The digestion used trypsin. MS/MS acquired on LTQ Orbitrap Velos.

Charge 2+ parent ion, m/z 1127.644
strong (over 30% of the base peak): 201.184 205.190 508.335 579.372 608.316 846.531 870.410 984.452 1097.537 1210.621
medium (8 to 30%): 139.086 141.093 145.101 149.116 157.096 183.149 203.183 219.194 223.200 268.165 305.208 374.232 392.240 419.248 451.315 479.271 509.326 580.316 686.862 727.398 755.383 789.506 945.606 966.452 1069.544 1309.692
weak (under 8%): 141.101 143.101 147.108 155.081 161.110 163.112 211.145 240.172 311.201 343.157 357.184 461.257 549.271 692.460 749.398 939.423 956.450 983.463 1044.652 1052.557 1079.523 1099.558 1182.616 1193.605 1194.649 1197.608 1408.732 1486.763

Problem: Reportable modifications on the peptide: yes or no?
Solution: Yes, report an iTRAQ 8-plex tag on the N-terminus and an iTRAQ 8-plex tag on K16.

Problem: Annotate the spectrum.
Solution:
y1 +K(itraq8): 451.315
y2 +G: 508.335
y3 +A: 579.372
y4 +I: 692.460
y5 +P: 789.506
y6 +G: 846.531
y7 +V: 945.606
y8 +V: 1044.652
b1 +(itraq8)-S: 392.240
b2 +S: 479.271
b3 +E: 608.316
b4 +F: 755.383
b5 +D: 870.410
b6 +N: 984.452
b7 +I: 1097.537
b8 +L: 1210.621
b9 +V: 1309.692
b10 +V: 1408.732
b2-H2O: 461.257
b6-H2O: 966.452
b7-H2O: 1079.523
b8-NH3: 1193.605
a3: 580.316
a7: 1069.544
internal-GP: 155.081
internal-VG: 157.096
internal-PI-CO: 183.149
internal-PI: 211.145
internal-GPI: 268.165
internal-DNI: 343.157

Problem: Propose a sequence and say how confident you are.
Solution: (itraq8)-SSEFDNILVVGPIAGK(itraq8) (0.99)

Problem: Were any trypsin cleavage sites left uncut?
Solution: Missed cleavages: none.

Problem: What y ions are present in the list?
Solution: y1, y2, y3, y4, y5, y6, y7 and y8.

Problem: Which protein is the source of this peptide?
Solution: Cytochrome f (petA, A0T0C9), residues 136 to 151.

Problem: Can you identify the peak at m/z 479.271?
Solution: The signal at m/z 479.271 corresponds to b2, namely the first 2 residues (SS), charge 1+.